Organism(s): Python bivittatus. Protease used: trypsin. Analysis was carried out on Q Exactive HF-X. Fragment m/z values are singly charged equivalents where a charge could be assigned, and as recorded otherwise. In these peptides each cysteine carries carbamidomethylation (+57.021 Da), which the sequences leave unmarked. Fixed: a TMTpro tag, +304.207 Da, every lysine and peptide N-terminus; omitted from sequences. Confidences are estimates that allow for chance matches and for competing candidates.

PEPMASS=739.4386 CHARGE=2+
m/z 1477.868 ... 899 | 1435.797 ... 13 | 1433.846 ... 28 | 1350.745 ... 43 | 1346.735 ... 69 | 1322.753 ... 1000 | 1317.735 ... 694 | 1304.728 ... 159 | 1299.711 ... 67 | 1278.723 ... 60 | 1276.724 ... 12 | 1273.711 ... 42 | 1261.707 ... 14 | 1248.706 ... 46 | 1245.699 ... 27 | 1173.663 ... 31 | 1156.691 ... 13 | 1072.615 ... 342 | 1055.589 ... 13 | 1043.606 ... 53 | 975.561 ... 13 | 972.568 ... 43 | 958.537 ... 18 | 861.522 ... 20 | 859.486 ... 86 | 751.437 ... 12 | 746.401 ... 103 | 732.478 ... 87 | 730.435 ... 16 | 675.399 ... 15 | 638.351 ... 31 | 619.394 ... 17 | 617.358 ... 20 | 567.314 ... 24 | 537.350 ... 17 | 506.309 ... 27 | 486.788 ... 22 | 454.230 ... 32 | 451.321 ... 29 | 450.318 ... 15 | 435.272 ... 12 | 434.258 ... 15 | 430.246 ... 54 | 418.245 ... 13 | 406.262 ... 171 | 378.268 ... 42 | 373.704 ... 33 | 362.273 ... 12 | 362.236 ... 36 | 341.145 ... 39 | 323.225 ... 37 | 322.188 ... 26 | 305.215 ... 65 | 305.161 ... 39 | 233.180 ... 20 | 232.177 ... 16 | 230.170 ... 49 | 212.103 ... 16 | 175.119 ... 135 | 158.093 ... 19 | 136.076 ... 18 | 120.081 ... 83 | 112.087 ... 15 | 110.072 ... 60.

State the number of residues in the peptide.
It has 10 residues.

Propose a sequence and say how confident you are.
  TPNELLALFR (very high)

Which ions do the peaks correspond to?
imm(R-NH3): 112.087
imm(F): 120.081
y1-NH3: 158.093
y1: 175.119
y2-NH3: 305.161
intact tag: 305.215
y2: 322.188
internal PNE: 341.145
a1: 378.268
b1: 406.262
y3-NH3: 418.245
y3: 435.272
internal PNEL: 454.230
y4: 506.309
internal PNELL: 567.314
b3: 617.358
y5: 619.394
internal PNELLA: 638.351
prec-H2O++: 730.435
y6: 732.478
b4: 746.401
b5: 859.486
y7: 861.522
y8-NH3: 958.537
b6: 972.568
y8: 975.561
b7: 1043.606
y9-NH3: 1055.589
y9: 1072.615
b8: 1156.691
prec: 1477.868

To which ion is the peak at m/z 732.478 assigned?
The peak at m/z 732.478 comes from y6, that is, the last 6 residues (LLALFR), charge 1+.

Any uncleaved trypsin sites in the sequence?
No site was missed.

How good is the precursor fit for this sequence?
The deviation from the calculated m/z of 739.4385 is +0.1 ppm.

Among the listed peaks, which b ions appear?
b1, b3, b4, b5, b6, b7 and b8.